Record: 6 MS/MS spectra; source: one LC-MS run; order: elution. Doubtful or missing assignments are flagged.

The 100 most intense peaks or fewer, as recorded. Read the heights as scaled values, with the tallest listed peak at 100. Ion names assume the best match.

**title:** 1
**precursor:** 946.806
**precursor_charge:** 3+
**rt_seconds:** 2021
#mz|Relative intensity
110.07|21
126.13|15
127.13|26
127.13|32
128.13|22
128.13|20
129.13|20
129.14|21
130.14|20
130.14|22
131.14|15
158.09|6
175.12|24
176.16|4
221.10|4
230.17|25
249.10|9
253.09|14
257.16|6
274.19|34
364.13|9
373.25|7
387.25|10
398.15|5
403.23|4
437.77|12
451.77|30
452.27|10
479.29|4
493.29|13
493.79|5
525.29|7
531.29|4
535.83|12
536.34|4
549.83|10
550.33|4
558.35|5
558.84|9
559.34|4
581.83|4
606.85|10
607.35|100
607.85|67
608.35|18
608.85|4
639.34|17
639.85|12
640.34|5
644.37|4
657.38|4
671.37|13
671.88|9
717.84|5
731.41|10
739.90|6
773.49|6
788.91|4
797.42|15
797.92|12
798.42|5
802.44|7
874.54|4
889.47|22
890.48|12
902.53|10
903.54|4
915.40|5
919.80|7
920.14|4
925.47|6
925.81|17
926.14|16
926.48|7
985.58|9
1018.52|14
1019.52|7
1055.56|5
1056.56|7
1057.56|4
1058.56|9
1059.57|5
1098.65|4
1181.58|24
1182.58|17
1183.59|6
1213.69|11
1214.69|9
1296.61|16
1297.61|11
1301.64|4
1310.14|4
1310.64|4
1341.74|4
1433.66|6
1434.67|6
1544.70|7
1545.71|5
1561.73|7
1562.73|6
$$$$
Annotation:
m/z 175.12: y1
m/z 274.19: y2
m/z 403.23: y3
m/z 531.29: y4
m/z 644.37: y5
m/z 731.41: y6
m/z 802.44: y7
m/z 889.47: y8
m/z 1018.52: y9
m/z 1181.58: y10
m/z 1296.61: y11
m/z 1433.66: y12
m/z 1561.73: y13
m/z 773.49: b3
m/z 387.25: b3++
m/z 902.53: b4
m/z 451.77: b4++
m/z 525.29: b5++
m/z 581.83: b6++
m/z 639.34: b7++
m/z 158.09: y1-NH3
m/z 257.16: y2-NH3
m/z 1544.70: y13-NH3
m/z 985.58: b5-CH4SO
m/z 1098.65: b6-CH4SO
m/z 1213.69: b7-CH4SO
m/z 1341.74: b8-CH4SO
m/z 874.54: a4
m/z 925.47: precursor-CH4SO+++
m/z 253.09: int. HD
m/z 110.07: imm H
m/z 230.17: intact tag
m/z 126.13: reporter ion
m/z 127.13: reporter ion
m/z 127.13: reporter ion
m/z 128.13: reporter ion
m/z 128.13: reporter ion
m/z 129.13: reporter ion
m/z 129.14: reporter ion
m/z 130.14: reporter ion
m/z 130.14: reporter ion
m/z 131.14: reporter ion
m/z 452.27: b4++ isotope
m/z 639.85: b7++ isotope
m/z 640.34: b7++ 2nd isotope
m/z 890.48: y8 isotope
m/z 903.54: b4 isotope
m/z 925.81: precursor-CH4SO+++ isotope
m/z 926.14: precursor-CH4SO+++ 2nd isotope
m/z 926.48: precursor-CH4SO+++ 3rd isotope
m/z 1019.52: y9 isotope
m/z 1182.58: y10 isotope
m/z 1183.59: y10 2nd isotope
m/z 1214.69: b7-CH4SO isotope
m/z 1297.61: y11 isotope
m/z 1434.67: y12 isotope
m/z 1545.71: y13-NH3 isotope
m/z 1562.73: y13 isotope
Rank 1: [TMT6plex]-GK[TMT6plex]EEM[Oxidation]LN[Deamidated]QHDYESASLQEVR
Est. probability: 98%
Modifications: a TMT 6/10/11-plex tag on the N-terminus, a TMT 6/10/11-plex tag on K2, oxidation on M5 and deamidation on N7
Species: Mus musculus

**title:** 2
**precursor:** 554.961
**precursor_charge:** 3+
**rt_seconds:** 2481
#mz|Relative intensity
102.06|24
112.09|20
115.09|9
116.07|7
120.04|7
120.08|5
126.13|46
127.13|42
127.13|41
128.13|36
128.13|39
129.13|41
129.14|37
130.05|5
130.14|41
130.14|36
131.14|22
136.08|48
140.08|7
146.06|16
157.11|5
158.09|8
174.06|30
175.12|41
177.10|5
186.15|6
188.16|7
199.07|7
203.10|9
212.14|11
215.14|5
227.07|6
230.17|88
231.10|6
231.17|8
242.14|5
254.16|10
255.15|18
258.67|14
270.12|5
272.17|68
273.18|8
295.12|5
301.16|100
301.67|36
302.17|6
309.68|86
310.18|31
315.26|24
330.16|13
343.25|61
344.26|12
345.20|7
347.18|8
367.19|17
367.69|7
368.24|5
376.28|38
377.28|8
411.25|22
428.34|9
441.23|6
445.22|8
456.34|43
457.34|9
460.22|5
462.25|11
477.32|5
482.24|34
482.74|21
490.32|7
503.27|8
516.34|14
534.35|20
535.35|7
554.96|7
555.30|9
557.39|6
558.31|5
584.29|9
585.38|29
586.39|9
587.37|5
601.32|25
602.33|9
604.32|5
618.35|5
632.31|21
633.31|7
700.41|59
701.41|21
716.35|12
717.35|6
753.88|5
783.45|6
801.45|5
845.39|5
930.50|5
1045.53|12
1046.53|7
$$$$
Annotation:
m/z 175.12: y1
m/z 272.17: y2
m/z 618.35: y4
m/z 309.68: y4++
m/z 367.19: y5++
m/z 482.24: y7++
m/z 343.25: b1
m/z 456.34: b2
m/z 585.38: b3
m/z 700.41: b4
m/z 801.45: b5
m/z 930.50: b6
m/z 1045.53: b7
m/z 157.11: y1-H2O
m/z 158.09: y1-NH3
m/z 254.16: y2-H2O
m/z 255.15: y2-NH3
m/z 411.25: y3-NH3
m/z 601.32: y4-NH3
m/z 301.16: y4-NH3++
m/z 716.35: y5-NH3
m/z 845.39: y6-NH3
m/z 783.45: b5-H2O
m/z 315.26: a1
m/z 428.34: a2
m/z 557.39: a3
m/z 554.96: precursor+++
m/z 203.10: int. TE-CO
m/z 231.10: int. TE
m/z 347.18: int. W[Trp->Kynurenin]R
m/z 102.06: imm E
m/z 112.09: imm R-NH3
m/z 230.17: intact tag
m/z 126.13: reporter ion
m/z 127.13: reporter ion
m/z 127.13: reporter ion
m/z 128.13: reporter ion
m/z 128.13: reporter ion
m/z 129.13: reporter ion
m/z 129.14: reporter ion
m/z 130.14: reporter ion
m/z 130.14: reporter ion
m/z 131.14: reporter ion
m/z 231.17: intact tag isotope
m/z 273.18: y2 isotope
m/z 301.67: y4-NH3++ isotope
m/z 302.17: y4-NH3++ 2nd isotope
m/z 310.18: y4++ isotope
m/z 344.26: b1 isotope
m/z 367.69: y5++ isotope
m/z 457.34: b2 isotope
m/z 482.74: y7++ isotope
m/z 555.30: precursor+++ isotope
m/z 586.39: b3 isotope
m/z 602.33: y4-NH3 isotope
m/z 701.41: b4 isotope
m/z 717.35: y5-NH3 isotope
m/z 1046.53: b7 isotope
Rank 1: [TMT6plex]-LIEDTEDW[Trp->Kynurenin]RPR
Est. probability: 90%
Modifications: a TMT 6/10/11-plex tag on the N-terminus and oxidation to kynurenine on W8
Species: Mus musculus

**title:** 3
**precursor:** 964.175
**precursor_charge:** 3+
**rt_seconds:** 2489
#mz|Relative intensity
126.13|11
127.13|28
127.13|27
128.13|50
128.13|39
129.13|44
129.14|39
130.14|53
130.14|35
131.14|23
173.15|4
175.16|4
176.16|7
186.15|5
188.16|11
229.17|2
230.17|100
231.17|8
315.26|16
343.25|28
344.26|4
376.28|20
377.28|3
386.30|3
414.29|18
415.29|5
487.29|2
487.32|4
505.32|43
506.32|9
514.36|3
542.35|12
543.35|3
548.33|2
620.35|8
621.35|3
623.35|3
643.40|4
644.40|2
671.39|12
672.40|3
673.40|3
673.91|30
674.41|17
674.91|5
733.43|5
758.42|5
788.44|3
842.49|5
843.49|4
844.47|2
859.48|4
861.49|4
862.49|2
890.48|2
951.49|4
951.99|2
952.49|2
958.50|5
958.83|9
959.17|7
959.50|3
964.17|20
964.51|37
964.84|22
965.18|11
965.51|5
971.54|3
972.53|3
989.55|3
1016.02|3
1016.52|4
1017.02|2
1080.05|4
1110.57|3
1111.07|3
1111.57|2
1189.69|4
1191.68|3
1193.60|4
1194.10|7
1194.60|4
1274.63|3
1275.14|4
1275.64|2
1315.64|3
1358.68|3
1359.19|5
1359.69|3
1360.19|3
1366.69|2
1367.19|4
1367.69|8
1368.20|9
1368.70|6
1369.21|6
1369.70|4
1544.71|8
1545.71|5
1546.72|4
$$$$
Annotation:
m/z 376.28: y1
m/z 505.32: y2
m/z 620.35: y3
m/z 733.43: y4
m/z 861.49: y5
m/z 989.55: y6
m/z 673.91: y7++
m/z 788.44: y9++
m/z 1016.52: y13++
m/z 1110.57: y15++
m/z 1274.63: y18++
m/z 343.25: b1
m/z 414.29: b2
m/z 542.35: b3
m/z 671.39: b4
m/z 758.42: b5
m/z 859.48: b6
m/z 1315.64: b10
m/z 1544.71: b12
m/z 951.49: b13++
m/z 1193.60: b17++
m/z 844.47: y5-NH3
m/z 971.54: y6-H2O
m/z 315.26: a1
m/z 386.30: a2
m/z 514.36: a3
m/z 643.40: a4
m/z 958.50: precursor-NH3+++
m/z 964.17: precursor+++
m/z 230.17: intact tag
m/z 126.13: reporter ion
m/z 127.13: reporter ion
m/z 127.13: reporter ion
m/z 128.13: reporter ion
m/z 128.13: reporter ion
m/z 129.13: reporter ion
m/z 129.14: reporter ion
m/z 130.14: reporter ion
m/z 130.14: reporter ion
m/z 131.14: reporter ion
m/z 231.17: intact tag isotope
m/z 344.26: b1 isotope
m/z 377.28: y1 isotope
m/z 415.29: b2 isotope
m/z 506.32: y2 isotope
m/z 543.35: b3 isotope
m/z 621.35: y3 isotope
m/z 644.40: a4 isotope
m/z 672.40: b4 isotope
m/z 673.40: b4 2nd isotope
m/z 674.41: y7++ isotope
m/z 674.91: y7++ 2nd isotope
m/z 862.49: y5 isotope
m/z 951.99: b13++ isotope
m/z 952.49: b13++ 2nd isotope
m/z 958.83: precursor-NH3+++ isotope
m/z 959.17: precursor-NH3+++ 2nd isotope
m/z 959.50: precursor-NH3+++ 3rd isotope
m/z 964.51: precursor+++ isotope
m/z 964.84: precursor+++ 2nd isotope
m/z 965.18: precursor+++ 3rd isotope
m/z 1017.02: y13++ isotope
m/z 1111.07: y15++ isotope
m/z 1111.57: y15++ 2nd isotope
m/z 1194.10: b17++ isotope
m/z 1194.60: b17++ 2nd isotope
m/z 1275.14: y18++ isotope
m/z 1275.64: y18++ 2nd isotope
m/z 1545.71: b12 isotope
m/z 1546.72: b12 2nd isotope
Rank 1: [TMT6plex]-LAQESTMD[Dehydrated]VENDK[TMT6plex]QQLDEK[TMT6plex]
Est. probability: 70%
Lower-ranked matches: [TMT6plex]-LAQESTMDVE[Dehydrated]NDK[TMT6plex]QQLDEK[TMT6plex], 10%; other, 20%
Species: Mus musculus

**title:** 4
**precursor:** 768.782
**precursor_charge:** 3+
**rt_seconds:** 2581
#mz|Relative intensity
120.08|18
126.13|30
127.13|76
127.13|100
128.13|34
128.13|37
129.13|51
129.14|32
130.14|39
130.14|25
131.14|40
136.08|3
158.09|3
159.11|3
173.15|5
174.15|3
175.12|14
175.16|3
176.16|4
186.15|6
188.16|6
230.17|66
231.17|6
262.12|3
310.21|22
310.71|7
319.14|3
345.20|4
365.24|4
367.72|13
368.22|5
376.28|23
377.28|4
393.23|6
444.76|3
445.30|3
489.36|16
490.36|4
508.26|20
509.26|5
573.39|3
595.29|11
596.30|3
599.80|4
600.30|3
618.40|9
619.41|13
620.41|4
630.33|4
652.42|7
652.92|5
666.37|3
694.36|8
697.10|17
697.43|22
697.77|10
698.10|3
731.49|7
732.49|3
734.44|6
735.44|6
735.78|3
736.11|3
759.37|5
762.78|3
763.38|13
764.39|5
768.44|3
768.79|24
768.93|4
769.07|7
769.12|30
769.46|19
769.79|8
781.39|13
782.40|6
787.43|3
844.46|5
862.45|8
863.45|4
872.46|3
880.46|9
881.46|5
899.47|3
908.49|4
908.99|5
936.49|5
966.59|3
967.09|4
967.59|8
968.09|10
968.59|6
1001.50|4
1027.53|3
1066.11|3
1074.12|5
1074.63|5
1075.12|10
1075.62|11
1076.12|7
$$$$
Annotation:
m/z 376.28: y1
m/z 489.36: y2
m/z 618.40: y3
m/z 731.49: y4
m/z 573.39: y6++
m/z 652.42: y8++
m/z 345.20: b1
m/z 630.33: b3
m/z 759.37: b4
m/z 872.46: b5
m/z 1001.50: b6
m/z 787.43: b10++
m/z 908.49: b12++
m/z 844.46: a5
m/z 762.78: precursor-H2O+++
m/z 230.17: intact tag
m/z 126.13: reporter ion
m/z 127.13: reporter ion
m/z 127.13: reporter ion
m/z 128.13: reporter ion
m/z 128.13: reporter ion
m/z 129.13: reporter ion
m/z 129.14: reporter ion
m/z 130.14: reporter ion
m/z 130.14: reporter ion
m/z 131.14: reporter ion
m/z 231.17: intact tag isotope
m/z 377.28: y1 isotope
m/z 490.36: y2 isotope
m/z 652.92: y8++ isotope
m/z 732.49: y4 isotope
m/z 908.99: b12++ isotope
Rank 1: [TMT6plex]-DGK[Succinyl]ELEGTGK[TMT6plex]LEIK[TMT6plex]
Est. probability: 90%
Modifications: a TMT 6/10/11-plex tag on the N-terminus, succinylation on K3, a TMT 6/10/11-plex tag on K10 and a TMT 6/10/11-plex tag on K14
Species: Mus musculus

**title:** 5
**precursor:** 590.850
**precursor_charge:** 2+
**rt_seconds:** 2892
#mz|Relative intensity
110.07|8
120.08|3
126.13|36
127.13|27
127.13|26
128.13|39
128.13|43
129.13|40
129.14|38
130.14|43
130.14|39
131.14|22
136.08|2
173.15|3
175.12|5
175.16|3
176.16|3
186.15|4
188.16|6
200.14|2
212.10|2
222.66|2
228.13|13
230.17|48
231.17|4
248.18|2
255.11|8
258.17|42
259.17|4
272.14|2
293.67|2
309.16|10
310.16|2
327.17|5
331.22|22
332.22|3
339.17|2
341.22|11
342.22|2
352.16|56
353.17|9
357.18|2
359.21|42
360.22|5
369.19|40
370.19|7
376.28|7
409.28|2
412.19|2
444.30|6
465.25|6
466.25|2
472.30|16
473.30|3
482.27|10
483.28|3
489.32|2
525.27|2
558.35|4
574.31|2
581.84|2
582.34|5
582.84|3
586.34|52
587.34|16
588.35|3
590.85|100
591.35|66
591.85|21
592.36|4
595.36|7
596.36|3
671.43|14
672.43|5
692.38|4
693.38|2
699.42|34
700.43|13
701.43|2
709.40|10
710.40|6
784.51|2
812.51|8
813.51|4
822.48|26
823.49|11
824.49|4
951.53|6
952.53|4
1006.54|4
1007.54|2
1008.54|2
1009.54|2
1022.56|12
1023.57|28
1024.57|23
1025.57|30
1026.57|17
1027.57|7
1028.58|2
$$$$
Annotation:
m/z 175.12: y1
m/z 272.14: y2
m/z 369.19: y3
m/z 482.27: y4
m/z 595.36: y5
m/z 709.40: y6
m/z 822.48: y7
m/z 359.21: b1
m/z 472.30: b2
m/z 586.34: b3
m/z 699.42: b4
m/z 812.51: b5
m/z 255.11: y2-NH3
m/z 352.16: y3-NH3
m/z 465.25: y4-NH3
m/z 692.38: y6-NH3
m/z 331.22: a1
m/z 444.30: a2
m/z 558.35: a3
m/z 671.43: a4
m/z 784.51: a5
m/z 581.84: precursor-H2O++
m/z 582.34: precursor-NH3++
m/z 590.85: precursor++
m/z 200.14: int. IN-CO
m/z 228.13: int. IN
m/z 341.22: int. INL
m/z 230.17: intact tag
m/z 126.13: reporter ion
m/z 127.13: reporter ion
m/z 127.13: reporter ion
m/z 128.13: reporter ion
m/z 128.13: reporter ion
m/z 129.13: reporter ion
m/z 129.14: reporter ion
m/z 130.14: reporter ion
m/z 130.14: reporter ion
m/z 131.14: reporter ion
m/z 231.17: intact tag isotope
m/z 332.22: a1 isotope
m/z 342.22: int. INL isotope
m/z 353.17: y3-NH3 isotope
m/z 360.22: b1 isotope
m/z 370.19: y3 isotope
m/z 466.25: y4-NH3 isotope
m/z 473.30: b2 isotope
m/z 483.28: y4 isotope
m/z 582.84: precursor-NH3++ isotope
m/z 587.34: b3 isotope
m/z 588.35: b3 2nd isotope
m/z 591.35: precursor++ isotope
m/z 591.85: precursor++ 2nd isotope
m/z 592.36: precursor++ 3rd isotope
m/z 596.36: y5 isotope
m/z 672.43: a4 isotope
m/z 693.38: y6-NH3 isotope
m/z 700.43: b4 isotope
m/z 701.43: b4 2nd isotope
m/z 710.40: y6 isotope
m/z 813.51: b5 isotope
m/z 823.49: y7 isotope
m/z 824.49: y7 2nd isotope
Rank 1: [TMT6plex]-EINLLPD[Dehydrated]R
Est. probability: 90%
Modifications: a TMT 6/10/11-plex tag on the N-terminus and dehydration on D7
Species: Mus musculus

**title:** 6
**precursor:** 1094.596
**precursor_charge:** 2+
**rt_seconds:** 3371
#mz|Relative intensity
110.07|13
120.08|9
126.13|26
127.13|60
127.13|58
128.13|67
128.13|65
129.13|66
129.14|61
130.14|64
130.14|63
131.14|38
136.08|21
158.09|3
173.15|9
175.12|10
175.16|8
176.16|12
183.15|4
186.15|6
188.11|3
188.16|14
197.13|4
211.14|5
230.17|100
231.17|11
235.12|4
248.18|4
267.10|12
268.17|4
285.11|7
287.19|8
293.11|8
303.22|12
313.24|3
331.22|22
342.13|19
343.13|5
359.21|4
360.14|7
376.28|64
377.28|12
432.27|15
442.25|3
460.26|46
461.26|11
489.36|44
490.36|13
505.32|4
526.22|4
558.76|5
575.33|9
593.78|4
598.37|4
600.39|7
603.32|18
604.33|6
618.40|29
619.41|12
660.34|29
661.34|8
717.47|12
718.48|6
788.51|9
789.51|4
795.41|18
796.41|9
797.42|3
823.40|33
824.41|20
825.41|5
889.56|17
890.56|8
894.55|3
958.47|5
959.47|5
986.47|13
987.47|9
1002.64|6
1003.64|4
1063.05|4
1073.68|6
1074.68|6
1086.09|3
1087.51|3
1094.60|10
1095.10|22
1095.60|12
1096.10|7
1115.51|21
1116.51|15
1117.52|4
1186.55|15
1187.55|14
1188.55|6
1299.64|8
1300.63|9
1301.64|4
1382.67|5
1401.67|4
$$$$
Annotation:
m/z 376.28: y1
m/z 489.36: y2
m/z 618.40: y3
m/z 717.47: y4
m/z 788.51: y5
m/z 889.56: y6
m/z 1002.64: y7
m/z 1073.68: y8
m/z 331.22: b1
m/z 460.26: b2
m/z 603.32: b3
m/z 660.34: b4
m/z 823.40: b5
m/z 986.47: b6
m/z 1115.51: b7
m/z 1186.55: b8
m/z 1299.64: b9
m/z 600.39: y3-H2O
m/z 442.25: b2-H2O
m/z 1382.67: b10-H2O
m/z 303.22: a1
m/z 432.27: a2
m/z 575.33: a3
m/z 795.41: a5
m/z 958.47: a6
m/z 1087.51: a7
m/z 1086.09: precursor-NH3++
m/z 1094.60: precursor++
m/z 293.11: int. YE
m/z 136.08: imm Y
m/z 230.17: intact tag
m/z 126.13: reporter ion
m/z 127.13: reporter ion
m/z 127.13: reporter ion
m/z 128.13: reporter ion
m/z 128.13: reporter ion
m/z 129.13: reporter ion
m/z 129.14: reporter ion
m/z 130.14: reporter ion
m/z 130.14: reporter ion
m/z 131.14: reporter ion
m/z 231.17: intact tag isotope
m/z 377.28: y1 isotope
m/z 461.26: b2 isotope
m/z 490.36: y2 isotope
m/z 604.33: b3 isotope
m/z 619.41: y3 isotope
m/z 661.34: b4 isotope
m/z 718.48: y4 isotope
m/z 789.51: y5 isotope
m/z 796.41: a5 isotope
m/z 797.42: a5 2nd isotope
m/z 824.41: b5 isotope
m/z 825.41: b5 2nd isotope
m/z 890.56: y6 isotope
m/z 959.47: a6 isotope
m/z 987.47: b6 isotope
m/z 1003.64: y7 isotope
m/z 1074.68: y8 isotope
m/z 1095.10: precursor++ isotope
m/z 1095.60: precursor++ 2nd isotope
m/z 1096.10: precursor++ 3rd isotope
m/z 1116.51: b7 isotope
m/z 1117.52: b7 2nd isotope
m/z 1187.55: b8 isotope
m/z 1188.55: b8 2nd isotope
m/z 1300.63: b9 isotope
m/z 1301.64: b9 2nd isotope
Rank 1: [TMT6plex]-TEE[Methyl]GYYEAITAVELK[TMT6plex]
Est. probability: 90%
Modifications: a TMT 6/10/11-plex tag on the N-terminus, methylation on E3 and a TMT 6/10/11-plex tag on K15
Species: Mus musculus

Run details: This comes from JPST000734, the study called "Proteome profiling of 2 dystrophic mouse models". The analysed material came from Mus musculus. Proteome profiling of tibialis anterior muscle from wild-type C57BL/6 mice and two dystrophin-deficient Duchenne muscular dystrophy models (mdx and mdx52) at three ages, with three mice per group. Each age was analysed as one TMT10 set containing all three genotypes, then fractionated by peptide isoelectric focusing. Sample conditions: strain: C57BL/6 background; material: tibialis anterior muscle; health: mixed: healthy and Duchenne muscular dystrophy models; time: 16 weeks of age; multiplexed genotypes: wild type, mdx, mdx52 (3 mice each); fraction: IEF fraction 33. Enzymatic digestion was performed using trypsin. Instrument: Q Exactive, HCD.